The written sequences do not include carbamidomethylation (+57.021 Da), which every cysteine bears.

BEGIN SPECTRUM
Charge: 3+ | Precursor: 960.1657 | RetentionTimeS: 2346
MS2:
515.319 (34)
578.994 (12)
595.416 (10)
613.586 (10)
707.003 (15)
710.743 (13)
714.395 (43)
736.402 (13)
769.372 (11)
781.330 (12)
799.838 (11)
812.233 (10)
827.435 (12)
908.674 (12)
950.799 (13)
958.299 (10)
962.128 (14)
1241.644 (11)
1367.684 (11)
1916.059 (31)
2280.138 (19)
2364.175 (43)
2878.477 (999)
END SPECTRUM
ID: LVADTVHEQMSQLPPTTRPFDPITGK (about even)
Measured neutral mass: 2877.475 Da
Fragment matches:
y5	515.319
b7	736.402
y20	2280.138
b21	2364.175
precursor	2878.477

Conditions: Sampled organism(s): Caulobacter vibrioides NA1000. Experimental condition: strain: NA1000; medium: PYE. Enzyme used for proteolysis: trypsin. MS used: timsTOF Pro.